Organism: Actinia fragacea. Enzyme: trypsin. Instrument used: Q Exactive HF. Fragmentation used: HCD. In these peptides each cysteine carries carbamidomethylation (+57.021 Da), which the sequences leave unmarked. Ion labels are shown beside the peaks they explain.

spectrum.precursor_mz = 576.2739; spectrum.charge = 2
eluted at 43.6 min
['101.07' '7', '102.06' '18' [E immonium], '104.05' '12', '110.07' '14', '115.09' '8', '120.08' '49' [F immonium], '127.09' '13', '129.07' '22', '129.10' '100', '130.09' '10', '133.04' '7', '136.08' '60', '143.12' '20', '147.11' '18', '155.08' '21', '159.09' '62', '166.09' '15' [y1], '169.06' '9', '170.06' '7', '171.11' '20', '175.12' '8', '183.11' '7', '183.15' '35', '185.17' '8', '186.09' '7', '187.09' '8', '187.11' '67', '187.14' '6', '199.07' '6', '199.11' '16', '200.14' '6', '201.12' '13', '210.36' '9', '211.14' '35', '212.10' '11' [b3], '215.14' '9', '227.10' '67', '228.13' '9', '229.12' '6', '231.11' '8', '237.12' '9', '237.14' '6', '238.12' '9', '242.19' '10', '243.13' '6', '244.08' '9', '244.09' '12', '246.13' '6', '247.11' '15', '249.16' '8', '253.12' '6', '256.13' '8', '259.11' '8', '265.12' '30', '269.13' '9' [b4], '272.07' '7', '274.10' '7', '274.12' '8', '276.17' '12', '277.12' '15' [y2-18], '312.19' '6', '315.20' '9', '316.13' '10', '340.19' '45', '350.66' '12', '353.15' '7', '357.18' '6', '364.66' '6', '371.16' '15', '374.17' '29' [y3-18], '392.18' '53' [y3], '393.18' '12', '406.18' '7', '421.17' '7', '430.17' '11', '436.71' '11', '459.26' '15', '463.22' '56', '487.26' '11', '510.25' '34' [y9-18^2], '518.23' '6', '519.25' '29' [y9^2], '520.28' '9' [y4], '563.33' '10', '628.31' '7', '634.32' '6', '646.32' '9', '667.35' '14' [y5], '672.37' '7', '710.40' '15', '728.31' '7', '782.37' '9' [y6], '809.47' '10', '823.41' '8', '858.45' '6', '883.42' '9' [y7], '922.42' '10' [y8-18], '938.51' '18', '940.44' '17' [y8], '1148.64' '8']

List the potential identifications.
  GGPGTDFKPEF - 0.99